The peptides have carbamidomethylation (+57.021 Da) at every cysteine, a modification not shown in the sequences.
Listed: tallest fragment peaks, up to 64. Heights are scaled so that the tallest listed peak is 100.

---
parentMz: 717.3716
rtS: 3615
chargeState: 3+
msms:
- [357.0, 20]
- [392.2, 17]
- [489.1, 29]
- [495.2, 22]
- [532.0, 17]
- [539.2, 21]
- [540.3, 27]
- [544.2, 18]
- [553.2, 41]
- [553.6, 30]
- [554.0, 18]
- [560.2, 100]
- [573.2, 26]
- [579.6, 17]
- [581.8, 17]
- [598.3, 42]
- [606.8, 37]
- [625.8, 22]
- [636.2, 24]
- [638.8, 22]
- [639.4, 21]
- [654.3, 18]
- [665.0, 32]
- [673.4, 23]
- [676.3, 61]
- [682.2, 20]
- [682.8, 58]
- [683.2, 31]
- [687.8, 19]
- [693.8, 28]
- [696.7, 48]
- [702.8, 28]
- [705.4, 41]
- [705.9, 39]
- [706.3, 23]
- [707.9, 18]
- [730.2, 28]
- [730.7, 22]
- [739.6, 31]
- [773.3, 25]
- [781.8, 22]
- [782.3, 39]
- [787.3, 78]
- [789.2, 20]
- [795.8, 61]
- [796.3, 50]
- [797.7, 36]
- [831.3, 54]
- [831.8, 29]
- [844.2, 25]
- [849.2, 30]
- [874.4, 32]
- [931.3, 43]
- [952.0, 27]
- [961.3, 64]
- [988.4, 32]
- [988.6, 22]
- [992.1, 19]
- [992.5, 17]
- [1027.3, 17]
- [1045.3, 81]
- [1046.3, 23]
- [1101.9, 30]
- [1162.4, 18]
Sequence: TKHYDYIAIGGGSGGIASINR
Certainty: confident
Could also be: none
Precursor error: +0.6 ppm; Share of listed intensity explained: 39%; Cleavages seen: 10 of 20; Source protein: Glutathione reductase (gor, P06715); Residues: 2-22; Organism: Escherichia coli; Measured neutral mass: 2149.093 Da; Order not shown by the fragments: T1-K2, H3-A8, S18-N20
Assignments:
- y4, 489.1
- y11²⁺, 495.2
- b9²⁺, 553.2
- y5, 560.2
- y13²⁺, 579.6
- b10²⁺, 581.8
- b12²⁺, 638.8
- y6 or b13-H2O²⁺, 673.4
- b13²⁺, 682.8
- y7 or b15-H2O²⁺, 730.2
- b15²⁺, 739.6
- y8, 787.3
- b16²⁺, 795.8
- b17²⁺, 831.3
- y9, 874.4
- y10 or b19²⁺, 931.3
- y19-H2O²⁺, 952.0
- y19²⁺, 961.3
- b20²⁺, 988.6
- b8, 992.5
- b10, 1162.4

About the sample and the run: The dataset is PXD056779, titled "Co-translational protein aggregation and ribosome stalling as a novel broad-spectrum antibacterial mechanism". Organism of origin: Escherichia coli. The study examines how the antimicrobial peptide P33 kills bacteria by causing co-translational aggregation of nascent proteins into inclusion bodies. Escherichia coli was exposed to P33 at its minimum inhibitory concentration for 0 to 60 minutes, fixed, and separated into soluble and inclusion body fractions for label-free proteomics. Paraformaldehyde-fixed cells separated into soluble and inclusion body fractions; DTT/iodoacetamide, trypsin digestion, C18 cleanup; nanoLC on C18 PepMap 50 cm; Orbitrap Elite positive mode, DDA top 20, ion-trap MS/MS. Sample conditions: material: cells. Protein cleavage by trypsin. Data were collected on LTQ Orbitrap Elite. Fragment m/z values are accurate only to about 0.5.